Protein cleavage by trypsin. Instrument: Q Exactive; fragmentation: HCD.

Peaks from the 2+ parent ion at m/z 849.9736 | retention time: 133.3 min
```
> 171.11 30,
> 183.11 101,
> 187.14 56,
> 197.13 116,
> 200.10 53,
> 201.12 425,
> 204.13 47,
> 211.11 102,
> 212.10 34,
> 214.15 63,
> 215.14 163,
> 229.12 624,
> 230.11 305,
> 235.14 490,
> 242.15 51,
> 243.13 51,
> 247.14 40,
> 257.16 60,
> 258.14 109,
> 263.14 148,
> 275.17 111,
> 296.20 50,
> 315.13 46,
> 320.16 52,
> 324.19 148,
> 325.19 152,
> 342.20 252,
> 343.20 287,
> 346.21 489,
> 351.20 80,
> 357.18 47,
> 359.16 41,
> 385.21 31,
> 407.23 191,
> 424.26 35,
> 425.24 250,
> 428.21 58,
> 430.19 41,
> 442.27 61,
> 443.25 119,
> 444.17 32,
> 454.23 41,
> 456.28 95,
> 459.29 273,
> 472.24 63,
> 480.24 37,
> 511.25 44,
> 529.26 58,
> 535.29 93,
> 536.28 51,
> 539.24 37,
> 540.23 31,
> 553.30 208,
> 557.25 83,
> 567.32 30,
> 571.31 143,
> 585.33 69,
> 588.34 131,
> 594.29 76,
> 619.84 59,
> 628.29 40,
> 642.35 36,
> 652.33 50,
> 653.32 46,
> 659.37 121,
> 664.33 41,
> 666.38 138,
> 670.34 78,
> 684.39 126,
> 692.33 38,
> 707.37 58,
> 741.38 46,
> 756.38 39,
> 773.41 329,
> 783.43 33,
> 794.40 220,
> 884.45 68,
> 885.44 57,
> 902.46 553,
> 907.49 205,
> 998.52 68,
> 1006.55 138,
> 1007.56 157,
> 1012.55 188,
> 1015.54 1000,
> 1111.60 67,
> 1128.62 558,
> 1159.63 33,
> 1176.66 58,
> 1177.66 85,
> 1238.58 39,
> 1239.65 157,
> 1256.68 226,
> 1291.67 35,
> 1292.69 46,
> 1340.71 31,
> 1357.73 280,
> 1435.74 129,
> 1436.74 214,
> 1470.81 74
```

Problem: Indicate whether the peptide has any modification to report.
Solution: No modification to report.

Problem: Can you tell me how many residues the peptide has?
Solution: A total of 15 residues.

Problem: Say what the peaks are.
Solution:
mz,ion
275.17,y2 +QK
346.21,y3 +A
459.29,y4 +I
588.34,y5 +E
659.37,y6 +A
773.41,y7 +N
902.46,y8 +E
1015.54,y9 +L
1128.62,y10 +I
1256.68,y11 +Q
1357.73,y12 +T
1470.81,y13 +L
229.12,b2 +EV
342.20,b3 +L
443.25,b4 +T
571.31,b5 +Q
684.39,b6 +I
1111.60,b10
257.16,y2-H2O
258.14,y2-NH3
442.27,y4-NH3
642.35,y6-NH3
884.45,y8-H2O
885.44,y8-NH3
998.52,y9-NH3
1239.65,y11-NH3
619.84,y11-H2O++
1340.71,y12-NH3
211.11,b2-H2O
324.19,b3-H2O
425.24,b4-H2O
553.30,b5-H2O
666.38,b6-H2O
201.12,a2
187.14,internal LT-CO
197.13,internal LT-H2O
200.10,internal AQ
212.10,internal TQ-H2O
214.15,internal QI-CO
215.14,internal LT
230.11,internal TQ
242.15,internal QI
243.13,internal LE
315.13,internal ENA
325.19,internal LTQ-H2O
343.20,internal LTQ
357.18,internal LEN
428.21,internal LENA
456.28,internal LTQI

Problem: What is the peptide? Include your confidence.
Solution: EVLTQILENAEIAQK, probable, 90%

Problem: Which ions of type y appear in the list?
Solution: y2, y3, y4, y5, y6, y7, y8, y9, y10, y11, y12 and y13.

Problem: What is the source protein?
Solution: Fumarate hydratase (Fumarase) (fumB, O67654), residues 46 to 60.